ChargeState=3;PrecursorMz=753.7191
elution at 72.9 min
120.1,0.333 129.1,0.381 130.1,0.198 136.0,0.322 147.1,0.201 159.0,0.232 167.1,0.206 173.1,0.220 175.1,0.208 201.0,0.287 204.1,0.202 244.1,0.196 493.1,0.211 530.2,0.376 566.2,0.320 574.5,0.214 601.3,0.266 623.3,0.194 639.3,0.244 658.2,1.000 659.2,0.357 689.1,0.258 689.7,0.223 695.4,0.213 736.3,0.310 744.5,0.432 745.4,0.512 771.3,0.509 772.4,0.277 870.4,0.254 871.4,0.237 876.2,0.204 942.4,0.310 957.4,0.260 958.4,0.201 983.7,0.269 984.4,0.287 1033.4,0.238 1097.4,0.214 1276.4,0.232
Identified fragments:
175.1 → y1
173.1 → y3++
530.2 → y6
601.3 → y7
658.2 → y8
771.3 → y9
870.4 → y10
984.4 → y20++
147.1 → b2++
1276.4 → b11
695.4 → b12++
744.5 → b13++
136.0 → Y immonium
659.2 → y8 isotope
772.4 → y9 isotope
Leading candidate: EYPVVDHSYDAIVIGAGGAGLR (probable)
Formula: C101H155N27O32
Calculated mass: 2258.1331 Da
Precursor mass error: +1.0 ppm
Backbone bonds with an ion: 9 of 21
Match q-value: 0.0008

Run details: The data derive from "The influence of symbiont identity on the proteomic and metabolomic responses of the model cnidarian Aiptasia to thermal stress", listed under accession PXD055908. Sample source (organism): Exaiptasia diaphana. The sample: material: host tissue fraction (symbionts removed). Protein cleavage by trypsin. Instrument and fragmentation method: Orbitrap Fusion Lumos, HCD. The fragment scans are low resolution (about ±0.5 m/z).